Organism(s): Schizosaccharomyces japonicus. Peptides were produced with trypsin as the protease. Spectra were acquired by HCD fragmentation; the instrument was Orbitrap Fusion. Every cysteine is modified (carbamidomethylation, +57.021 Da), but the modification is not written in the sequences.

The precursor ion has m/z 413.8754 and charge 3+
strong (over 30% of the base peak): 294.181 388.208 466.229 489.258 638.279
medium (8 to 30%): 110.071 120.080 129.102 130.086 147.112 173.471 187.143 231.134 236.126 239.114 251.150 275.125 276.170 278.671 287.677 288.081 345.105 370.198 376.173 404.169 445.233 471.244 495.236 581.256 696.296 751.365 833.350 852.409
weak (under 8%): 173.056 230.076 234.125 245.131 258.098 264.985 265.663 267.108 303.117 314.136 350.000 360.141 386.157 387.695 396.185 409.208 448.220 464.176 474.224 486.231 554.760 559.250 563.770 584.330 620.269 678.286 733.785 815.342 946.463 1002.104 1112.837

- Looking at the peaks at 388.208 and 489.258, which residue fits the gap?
  The residue mass of threonine (T) is 101.048, which matches the gap of 101.050.

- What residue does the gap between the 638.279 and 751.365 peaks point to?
  The two peaks differ by 113.086; this matches leucine or isoleucine (L/I), residue mass 113.084.

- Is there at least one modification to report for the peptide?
  Nope.

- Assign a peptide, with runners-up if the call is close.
  LHHTLGDGDFK [99%]

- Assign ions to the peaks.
  y6 at 638.279, y2 at 294.181, b3 at 388.208, y4 at 466.229, b4 at 489.258, y1-H2O at 129.102, y1 at 147.112, imm. F at 120.080, internal HH at 275.125, y5 at 581.256, imm. H at 110.071, b3-H2O at 370.198, internal GDGD at 345.105, b4-H2O at 471.244, internal HT at 239.114, b2 at 251.150, y7 at 751.365, y8 at 852.409, y1-NH3 at 130.086, internal HHT at 376.173, y2-H2O at 276.170, internal DGD at 288.081, b4-H2O(2+) at 236.126, y9(2+) at 495.236, b5-H2O at 584.330, y10-H2O(2+) at 554.760, y10(2+) at 563.770, y6-H2O at 620.269, y3 at 409.208, b7(2+) at 387.695, b4(2+) at 245.131, y9-H2O(2+) at 486.231, internal GD at 173.056, internal GDG at 230.076, y4-H2O at 448.220